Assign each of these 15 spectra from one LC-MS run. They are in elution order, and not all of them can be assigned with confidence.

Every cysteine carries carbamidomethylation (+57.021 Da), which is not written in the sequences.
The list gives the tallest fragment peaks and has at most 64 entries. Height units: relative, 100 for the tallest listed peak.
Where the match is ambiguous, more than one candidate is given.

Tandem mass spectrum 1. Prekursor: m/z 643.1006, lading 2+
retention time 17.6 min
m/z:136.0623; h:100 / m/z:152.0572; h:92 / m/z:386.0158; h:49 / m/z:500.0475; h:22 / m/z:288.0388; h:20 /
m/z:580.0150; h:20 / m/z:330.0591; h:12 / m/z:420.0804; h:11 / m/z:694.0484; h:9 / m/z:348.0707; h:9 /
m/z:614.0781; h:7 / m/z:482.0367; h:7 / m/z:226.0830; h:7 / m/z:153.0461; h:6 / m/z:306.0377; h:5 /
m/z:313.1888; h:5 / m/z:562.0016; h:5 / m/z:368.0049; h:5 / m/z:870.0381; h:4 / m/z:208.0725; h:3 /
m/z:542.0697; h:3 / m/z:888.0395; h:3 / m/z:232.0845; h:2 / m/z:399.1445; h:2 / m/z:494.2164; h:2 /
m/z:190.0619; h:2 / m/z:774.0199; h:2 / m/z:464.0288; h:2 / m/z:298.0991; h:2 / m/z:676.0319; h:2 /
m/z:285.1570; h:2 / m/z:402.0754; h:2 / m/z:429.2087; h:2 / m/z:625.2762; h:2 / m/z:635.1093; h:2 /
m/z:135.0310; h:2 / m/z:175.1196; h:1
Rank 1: not identified

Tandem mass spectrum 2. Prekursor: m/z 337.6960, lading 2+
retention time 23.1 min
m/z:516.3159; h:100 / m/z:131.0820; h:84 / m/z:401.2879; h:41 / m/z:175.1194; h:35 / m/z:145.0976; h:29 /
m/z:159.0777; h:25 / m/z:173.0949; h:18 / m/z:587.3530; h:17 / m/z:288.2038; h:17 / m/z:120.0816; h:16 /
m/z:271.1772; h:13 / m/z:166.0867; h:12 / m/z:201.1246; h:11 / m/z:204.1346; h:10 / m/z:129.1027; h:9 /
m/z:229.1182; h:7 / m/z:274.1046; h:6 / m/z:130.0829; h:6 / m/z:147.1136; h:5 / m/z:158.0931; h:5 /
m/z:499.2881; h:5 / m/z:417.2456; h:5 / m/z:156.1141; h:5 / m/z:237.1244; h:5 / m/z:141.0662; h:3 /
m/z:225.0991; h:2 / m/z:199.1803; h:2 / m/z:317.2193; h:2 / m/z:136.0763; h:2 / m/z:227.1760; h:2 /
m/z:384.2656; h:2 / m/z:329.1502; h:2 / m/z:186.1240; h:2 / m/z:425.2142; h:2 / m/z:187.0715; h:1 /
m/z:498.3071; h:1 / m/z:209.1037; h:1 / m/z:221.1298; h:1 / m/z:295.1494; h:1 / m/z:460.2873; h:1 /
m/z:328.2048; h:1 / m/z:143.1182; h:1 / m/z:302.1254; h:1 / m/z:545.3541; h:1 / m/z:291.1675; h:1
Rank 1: not identified

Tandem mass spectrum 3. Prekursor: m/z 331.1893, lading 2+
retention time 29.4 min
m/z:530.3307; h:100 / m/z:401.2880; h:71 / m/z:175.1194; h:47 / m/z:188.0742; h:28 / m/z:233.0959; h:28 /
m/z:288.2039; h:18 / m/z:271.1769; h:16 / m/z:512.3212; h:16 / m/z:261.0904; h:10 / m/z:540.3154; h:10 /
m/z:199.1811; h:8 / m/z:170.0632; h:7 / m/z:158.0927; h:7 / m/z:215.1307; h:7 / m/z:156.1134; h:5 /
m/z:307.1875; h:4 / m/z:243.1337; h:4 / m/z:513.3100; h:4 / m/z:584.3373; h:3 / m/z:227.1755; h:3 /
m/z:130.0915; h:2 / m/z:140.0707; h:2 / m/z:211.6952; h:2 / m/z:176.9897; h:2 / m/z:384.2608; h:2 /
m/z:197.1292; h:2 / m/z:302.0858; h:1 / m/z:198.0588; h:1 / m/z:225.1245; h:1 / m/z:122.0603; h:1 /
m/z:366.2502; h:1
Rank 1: no peptide assigned

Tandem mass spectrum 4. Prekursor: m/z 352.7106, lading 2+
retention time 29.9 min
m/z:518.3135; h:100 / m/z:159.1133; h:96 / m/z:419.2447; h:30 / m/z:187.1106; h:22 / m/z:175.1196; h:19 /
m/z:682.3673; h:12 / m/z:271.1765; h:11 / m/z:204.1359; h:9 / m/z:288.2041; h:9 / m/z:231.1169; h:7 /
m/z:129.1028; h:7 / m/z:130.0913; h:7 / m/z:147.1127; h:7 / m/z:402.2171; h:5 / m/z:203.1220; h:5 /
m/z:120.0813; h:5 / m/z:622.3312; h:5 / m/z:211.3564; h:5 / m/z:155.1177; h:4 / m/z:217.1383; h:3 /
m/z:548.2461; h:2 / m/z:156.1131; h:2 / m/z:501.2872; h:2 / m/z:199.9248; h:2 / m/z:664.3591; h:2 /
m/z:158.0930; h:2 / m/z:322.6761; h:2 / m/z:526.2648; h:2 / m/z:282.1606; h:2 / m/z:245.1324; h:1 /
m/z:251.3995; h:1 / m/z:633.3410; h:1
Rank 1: unassigned

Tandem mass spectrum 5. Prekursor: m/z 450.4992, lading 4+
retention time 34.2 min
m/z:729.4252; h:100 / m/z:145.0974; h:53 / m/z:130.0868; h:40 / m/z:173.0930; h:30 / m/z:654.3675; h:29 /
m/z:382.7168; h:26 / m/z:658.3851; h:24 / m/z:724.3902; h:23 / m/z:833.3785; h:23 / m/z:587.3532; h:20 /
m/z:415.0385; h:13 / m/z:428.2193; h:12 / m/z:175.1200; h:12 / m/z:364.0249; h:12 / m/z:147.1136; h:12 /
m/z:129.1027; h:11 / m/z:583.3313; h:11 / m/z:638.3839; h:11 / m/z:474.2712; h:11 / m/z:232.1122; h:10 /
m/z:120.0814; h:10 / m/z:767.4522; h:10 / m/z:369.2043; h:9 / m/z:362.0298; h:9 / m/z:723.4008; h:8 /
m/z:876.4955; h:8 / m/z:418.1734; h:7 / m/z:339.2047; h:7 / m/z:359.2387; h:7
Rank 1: TTTAAHLAQHLALTGHR - probable, 90%
Error: +4.4 ppm
Intensity explained: 13%
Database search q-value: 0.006
Explained peaks:
- y1, 175.12
- b5-18, 428.22
- y5, 583.33
- y6, 654.37
- y7, 767.45
Likely co-fragmented peptide: TAAALDAIR (2+), giving b2 173.09, y3 359.24, y5 587.35, y6 658.39, y7 729.43

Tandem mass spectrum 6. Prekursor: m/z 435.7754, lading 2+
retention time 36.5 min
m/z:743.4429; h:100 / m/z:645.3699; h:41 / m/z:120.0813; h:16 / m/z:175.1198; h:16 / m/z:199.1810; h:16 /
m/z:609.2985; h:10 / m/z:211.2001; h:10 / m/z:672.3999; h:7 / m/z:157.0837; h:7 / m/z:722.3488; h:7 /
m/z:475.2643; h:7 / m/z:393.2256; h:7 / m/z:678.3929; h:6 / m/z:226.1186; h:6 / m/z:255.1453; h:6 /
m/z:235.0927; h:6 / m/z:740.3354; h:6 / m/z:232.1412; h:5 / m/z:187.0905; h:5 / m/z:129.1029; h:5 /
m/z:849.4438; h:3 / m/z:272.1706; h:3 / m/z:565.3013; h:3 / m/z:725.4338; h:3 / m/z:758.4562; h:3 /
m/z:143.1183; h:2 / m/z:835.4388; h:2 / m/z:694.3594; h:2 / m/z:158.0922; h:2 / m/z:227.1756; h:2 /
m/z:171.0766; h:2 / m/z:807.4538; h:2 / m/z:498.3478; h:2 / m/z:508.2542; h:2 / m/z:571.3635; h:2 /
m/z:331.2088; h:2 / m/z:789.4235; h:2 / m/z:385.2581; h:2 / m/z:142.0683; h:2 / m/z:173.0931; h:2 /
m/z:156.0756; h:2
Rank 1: LTLASLPR - unlikely, 30%
Explained peaks:
- y1-17, 158.09
- y1, 175.12
- y2-17, 255.15
- y2, 272.17
- y3, 385.26

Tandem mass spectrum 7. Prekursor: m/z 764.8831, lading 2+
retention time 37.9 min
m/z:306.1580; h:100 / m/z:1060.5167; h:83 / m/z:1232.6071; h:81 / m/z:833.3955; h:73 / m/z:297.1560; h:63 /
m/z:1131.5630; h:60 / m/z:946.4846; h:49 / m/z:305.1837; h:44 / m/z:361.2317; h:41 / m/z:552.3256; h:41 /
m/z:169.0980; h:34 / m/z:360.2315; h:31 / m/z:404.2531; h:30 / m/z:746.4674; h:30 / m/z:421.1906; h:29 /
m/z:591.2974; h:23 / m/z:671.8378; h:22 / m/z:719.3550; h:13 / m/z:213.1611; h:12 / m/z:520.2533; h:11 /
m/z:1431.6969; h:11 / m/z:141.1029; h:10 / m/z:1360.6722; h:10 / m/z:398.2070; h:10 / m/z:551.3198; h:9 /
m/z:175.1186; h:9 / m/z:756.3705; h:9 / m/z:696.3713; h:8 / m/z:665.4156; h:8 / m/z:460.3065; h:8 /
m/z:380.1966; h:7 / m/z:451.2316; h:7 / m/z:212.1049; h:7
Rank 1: unknown

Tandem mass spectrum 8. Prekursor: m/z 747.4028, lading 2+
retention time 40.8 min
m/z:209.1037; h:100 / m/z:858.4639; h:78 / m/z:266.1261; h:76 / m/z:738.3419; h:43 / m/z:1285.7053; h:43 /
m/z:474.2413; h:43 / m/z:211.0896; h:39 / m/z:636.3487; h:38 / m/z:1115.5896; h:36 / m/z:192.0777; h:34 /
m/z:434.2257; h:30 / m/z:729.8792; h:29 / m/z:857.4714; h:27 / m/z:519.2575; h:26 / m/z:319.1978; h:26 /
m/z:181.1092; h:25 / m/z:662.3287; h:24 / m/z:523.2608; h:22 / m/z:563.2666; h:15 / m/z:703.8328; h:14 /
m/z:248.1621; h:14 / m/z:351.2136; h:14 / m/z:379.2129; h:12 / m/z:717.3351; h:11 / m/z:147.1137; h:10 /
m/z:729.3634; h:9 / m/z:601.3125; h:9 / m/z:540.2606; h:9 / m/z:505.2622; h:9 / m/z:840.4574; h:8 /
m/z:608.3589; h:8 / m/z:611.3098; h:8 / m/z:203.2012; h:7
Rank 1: not identified
Some peaks fit a peptide that may have been co-isolated: AHGISGIPVVENATK (2+), giving y1 147.11, b2 209.10, y2 248.16, b3 266.13, y3 319.20, b6 523.26, b7 636.35, y8 857.47

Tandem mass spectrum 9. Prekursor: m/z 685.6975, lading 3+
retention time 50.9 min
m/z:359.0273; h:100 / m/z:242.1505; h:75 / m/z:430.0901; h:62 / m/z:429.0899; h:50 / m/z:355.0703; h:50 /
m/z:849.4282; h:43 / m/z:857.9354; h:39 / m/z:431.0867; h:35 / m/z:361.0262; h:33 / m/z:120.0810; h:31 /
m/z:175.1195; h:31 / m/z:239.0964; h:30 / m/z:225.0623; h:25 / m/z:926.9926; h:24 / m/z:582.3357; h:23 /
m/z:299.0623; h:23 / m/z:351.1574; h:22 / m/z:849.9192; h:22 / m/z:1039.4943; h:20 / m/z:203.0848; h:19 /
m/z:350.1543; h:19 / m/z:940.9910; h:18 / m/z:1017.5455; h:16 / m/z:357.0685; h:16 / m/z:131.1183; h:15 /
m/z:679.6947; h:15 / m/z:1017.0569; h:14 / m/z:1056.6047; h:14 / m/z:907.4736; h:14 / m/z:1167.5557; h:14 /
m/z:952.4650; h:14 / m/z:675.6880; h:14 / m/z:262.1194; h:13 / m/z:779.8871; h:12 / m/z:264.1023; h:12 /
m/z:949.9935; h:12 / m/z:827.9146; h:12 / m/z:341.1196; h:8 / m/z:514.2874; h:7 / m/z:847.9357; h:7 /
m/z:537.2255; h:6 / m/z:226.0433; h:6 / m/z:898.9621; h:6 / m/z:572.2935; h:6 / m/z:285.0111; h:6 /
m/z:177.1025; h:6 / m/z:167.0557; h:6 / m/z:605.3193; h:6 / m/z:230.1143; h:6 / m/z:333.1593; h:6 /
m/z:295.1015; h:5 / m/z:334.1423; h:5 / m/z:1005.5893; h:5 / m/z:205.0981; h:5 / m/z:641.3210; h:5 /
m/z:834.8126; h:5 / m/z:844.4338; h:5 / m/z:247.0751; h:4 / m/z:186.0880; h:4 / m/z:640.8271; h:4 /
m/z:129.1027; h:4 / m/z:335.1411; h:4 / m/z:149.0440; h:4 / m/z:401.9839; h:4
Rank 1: unknown

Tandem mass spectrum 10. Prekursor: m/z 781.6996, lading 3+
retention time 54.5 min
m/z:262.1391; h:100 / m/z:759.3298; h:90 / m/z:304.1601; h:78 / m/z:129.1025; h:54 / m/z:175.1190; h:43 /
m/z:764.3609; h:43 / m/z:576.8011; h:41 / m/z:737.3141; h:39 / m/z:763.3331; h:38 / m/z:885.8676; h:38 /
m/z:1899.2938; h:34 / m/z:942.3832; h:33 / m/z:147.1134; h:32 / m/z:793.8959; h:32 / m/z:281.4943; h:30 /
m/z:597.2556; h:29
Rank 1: no peptide assigned

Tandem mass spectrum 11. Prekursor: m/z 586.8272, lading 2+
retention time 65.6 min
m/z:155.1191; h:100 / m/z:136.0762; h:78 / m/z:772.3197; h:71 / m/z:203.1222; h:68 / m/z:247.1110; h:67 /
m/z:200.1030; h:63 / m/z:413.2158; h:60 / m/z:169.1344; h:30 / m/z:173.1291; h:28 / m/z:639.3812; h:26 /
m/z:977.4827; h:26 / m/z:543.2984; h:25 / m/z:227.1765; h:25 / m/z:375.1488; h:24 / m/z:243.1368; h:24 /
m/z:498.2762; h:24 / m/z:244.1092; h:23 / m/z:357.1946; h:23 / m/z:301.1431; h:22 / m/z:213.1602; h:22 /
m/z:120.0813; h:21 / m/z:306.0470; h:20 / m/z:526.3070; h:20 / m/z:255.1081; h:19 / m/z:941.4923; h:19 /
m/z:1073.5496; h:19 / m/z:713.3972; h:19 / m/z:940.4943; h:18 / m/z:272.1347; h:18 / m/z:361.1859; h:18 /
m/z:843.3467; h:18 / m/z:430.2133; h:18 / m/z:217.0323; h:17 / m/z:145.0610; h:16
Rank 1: none found

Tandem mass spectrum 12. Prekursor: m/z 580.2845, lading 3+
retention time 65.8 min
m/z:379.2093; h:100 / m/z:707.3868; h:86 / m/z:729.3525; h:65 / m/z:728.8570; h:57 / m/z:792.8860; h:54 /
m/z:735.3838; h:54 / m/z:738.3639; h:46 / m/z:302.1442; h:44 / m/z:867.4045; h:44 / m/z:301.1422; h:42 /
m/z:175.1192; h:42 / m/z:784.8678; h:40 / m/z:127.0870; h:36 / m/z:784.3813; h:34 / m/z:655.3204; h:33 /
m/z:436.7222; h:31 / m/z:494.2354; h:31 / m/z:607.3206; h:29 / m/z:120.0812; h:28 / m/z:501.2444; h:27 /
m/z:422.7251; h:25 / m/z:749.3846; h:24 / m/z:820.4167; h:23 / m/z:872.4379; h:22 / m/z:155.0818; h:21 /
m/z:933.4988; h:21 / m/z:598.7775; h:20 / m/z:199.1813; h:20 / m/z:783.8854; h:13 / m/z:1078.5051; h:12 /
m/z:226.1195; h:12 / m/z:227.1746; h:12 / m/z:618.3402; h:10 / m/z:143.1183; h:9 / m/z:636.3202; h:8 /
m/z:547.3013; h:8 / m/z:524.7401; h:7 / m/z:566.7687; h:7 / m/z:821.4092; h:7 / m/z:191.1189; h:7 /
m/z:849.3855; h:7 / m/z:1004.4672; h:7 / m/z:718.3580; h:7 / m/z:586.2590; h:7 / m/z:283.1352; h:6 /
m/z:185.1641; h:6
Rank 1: unassigned

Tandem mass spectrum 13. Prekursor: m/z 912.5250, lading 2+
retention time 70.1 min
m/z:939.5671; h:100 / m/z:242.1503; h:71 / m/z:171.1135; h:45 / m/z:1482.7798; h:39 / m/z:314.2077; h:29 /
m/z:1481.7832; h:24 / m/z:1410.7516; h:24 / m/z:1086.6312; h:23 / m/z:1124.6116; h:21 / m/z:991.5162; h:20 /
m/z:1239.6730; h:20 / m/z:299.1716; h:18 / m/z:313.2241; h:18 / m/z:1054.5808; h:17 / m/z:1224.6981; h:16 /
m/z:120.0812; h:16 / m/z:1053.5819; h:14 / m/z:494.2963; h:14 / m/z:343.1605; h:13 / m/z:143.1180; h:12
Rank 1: not identified

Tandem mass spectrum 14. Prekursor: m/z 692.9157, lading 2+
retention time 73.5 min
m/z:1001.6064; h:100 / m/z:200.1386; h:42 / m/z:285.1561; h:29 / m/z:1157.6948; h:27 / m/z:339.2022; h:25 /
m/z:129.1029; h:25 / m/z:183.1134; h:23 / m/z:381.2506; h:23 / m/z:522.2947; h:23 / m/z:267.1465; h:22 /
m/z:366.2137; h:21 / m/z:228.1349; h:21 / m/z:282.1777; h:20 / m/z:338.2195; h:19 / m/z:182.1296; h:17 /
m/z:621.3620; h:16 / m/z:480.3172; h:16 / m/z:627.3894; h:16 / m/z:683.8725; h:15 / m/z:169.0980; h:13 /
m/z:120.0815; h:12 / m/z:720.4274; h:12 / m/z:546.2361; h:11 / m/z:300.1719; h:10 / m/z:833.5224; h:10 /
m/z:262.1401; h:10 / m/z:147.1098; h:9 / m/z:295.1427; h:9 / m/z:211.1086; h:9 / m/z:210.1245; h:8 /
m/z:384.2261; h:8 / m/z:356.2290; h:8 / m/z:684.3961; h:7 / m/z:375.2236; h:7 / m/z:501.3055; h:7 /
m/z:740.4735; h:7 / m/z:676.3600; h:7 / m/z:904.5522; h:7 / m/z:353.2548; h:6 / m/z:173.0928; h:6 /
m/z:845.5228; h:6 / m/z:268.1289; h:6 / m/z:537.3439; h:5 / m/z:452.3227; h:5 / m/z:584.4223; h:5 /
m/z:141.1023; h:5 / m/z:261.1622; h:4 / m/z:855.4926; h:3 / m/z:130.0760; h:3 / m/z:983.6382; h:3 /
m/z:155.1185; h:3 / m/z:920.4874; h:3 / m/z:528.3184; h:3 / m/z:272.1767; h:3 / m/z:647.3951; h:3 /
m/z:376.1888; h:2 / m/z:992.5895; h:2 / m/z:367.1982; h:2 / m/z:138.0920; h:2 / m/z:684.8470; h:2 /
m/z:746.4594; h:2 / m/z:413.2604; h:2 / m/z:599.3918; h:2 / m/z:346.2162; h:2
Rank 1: unassigned

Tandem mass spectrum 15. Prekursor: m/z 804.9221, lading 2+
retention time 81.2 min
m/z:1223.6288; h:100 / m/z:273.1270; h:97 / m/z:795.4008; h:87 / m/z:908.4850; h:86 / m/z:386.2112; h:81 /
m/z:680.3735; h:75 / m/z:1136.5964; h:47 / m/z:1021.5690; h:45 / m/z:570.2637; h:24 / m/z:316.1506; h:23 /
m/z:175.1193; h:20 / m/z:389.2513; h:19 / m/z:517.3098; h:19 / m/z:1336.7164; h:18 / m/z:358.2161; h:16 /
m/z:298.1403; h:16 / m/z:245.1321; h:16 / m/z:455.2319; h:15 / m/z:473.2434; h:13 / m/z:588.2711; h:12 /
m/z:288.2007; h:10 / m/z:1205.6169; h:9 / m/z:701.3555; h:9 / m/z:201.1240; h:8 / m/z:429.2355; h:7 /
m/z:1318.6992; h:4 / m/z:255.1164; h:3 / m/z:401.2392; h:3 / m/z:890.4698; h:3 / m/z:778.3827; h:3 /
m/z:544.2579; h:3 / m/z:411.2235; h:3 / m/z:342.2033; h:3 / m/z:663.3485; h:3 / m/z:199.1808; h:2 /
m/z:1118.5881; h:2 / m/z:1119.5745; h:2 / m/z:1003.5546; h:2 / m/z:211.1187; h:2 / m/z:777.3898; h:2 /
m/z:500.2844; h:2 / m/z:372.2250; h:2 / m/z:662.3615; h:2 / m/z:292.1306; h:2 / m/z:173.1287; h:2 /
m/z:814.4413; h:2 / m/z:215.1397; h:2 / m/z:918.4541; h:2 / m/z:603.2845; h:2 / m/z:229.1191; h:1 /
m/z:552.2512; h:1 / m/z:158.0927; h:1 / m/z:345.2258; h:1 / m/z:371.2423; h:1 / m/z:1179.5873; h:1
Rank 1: no reliable match

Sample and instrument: The biological material was derived from Brucella abortus. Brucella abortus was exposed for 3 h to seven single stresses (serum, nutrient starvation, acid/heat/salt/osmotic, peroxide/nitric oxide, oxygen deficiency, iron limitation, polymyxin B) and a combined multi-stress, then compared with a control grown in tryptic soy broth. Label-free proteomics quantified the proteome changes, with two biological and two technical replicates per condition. Recorded for this sample: strain: 104-M; material: cells. Digest: trypsin. Instrument = Q Exactive.